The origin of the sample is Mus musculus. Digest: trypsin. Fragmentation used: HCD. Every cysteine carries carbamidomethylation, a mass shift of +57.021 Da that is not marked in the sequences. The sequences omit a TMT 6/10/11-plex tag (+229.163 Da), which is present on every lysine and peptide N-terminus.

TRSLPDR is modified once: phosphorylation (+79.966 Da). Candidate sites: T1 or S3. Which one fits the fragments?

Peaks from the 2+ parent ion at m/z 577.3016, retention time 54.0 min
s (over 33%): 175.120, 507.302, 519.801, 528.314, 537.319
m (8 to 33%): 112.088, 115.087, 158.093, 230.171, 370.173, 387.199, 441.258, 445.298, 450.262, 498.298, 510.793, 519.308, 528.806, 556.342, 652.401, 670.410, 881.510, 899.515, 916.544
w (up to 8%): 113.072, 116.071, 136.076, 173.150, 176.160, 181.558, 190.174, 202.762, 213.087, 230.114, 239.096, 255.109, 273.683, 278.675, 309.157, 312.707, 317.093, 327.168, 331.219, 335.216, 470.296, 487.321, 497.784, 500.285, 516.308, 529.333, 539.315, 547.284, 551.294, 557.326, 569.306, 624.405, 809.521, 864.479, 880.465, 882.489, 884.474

b1+ at 331.219 and b2+ at 487.321 can be explained by S3 but not by T1. The modification is on S3: TRS[+79.9663]LPDR.

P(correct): 0.99
Explained peaks: [(528.31, "prec-H3PO4++"), (175.12, "y1+"), (112.09, "imm(R-NH3)"), (881.51, "b6-H3PO4+"), (230.17, "cleaved tag"), (441.26, "b6-H3PO4++"), (387.20, "y3+"), (556.34, "b3-H3PO4+"), (370.17, "y3-NH3+"), (158.09, "y1-NH3+"), (500.29, "y4+"), (569.31, "y5-H3PO4+"), (487.32, "b2+"), (331.22, "b1+"), (335.22, "b4-H3PO4++"), (470.30, "b2-NH3+")]